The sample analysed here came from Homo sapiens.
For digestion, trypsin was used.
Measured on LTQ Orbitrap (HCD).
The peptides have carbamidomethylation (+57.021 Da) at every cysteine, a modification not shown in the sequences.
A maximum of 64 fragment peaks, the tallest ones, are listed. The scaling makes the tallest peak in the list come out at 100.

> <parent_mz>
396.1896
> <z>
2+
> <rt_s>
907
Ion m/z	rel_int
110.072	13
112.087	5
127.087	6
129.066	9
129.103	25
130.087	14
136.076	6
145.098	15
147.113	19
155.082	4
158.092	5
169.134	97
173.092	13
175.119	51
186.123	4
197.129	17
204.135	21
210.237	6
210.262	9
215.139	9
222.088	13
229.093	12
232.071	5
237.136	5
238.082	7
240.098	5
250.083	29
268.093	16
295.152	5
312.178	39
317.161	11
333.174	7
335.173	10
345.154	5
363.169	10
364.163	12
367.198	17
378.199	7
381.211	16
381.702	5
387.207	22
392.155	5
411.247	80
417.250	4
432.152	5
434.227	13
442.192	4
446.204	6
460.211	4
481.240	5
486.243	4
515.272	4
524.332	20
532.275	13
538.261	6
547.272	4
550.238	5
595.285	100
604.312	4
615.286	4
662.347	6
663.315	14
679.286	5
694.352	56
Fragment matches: 147.11 y1, 333.17 y3, 550.24 y5, 663.32 y6, 129.10 y1-H2O, 130.09 y1-NH3
Candidate: QLGCADK
Chance of being right: 0.90
Runners-up: nothing close
PTMs: only the fixed ones
Formula: C31H54N10O12S
Calculated mass: 790.3643 Da
Bond coverage: 4 of 6
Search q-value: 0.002
Source protein: Scavenger receptor cysteine-rich type 1 protein M130 (CD163, Q86VB7)
Location: 866-872
Protein's organism: Homo sapiens
Measured neutral mass: 790.365 Da